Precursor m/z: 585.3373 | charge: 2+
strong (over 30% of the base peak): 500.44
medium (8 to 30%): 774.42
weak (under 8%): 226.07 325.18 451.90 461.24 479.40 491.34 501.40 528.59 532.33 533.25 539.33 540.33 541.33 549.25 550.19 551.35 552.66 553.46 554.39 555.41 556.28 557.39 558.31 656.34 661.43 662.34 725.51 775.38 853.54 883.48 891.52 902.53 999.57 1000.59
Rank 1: AVPKLEAWGAK
Posterior probability: 0.99
Modified residues: none; Formula: C55H88N14O14; Theoretical neutral mass: 1168.6604 Da; Precursor mass error: -0.3 ppm; Explained intensity: 78%; Bonds covered: 5 of 10; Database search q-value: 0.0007; Precursor neutral mass: 1168.660 Da
Annotation: 500.44: y9(2+), 774.42: y7, 775.38: y7 M+1, 999.57: y9, 661.43: y6, 1000.59: y9 M+1, 451.90: y8(2+), 491.34: b5-H2O, 532.33: y5, 662.34: y6 M+1

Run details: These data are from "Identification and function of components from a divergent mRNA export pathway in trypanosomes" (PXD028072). The origin of the sample is Trypanosoma cruzi Dm28c. Experimental condition: strain: Dm28c; genotype: wild type. The digestion used trypsin. The instrument was LTQ Orbitrap XL ETD. The fragment scans are low resolution (about ±0.5 m/z).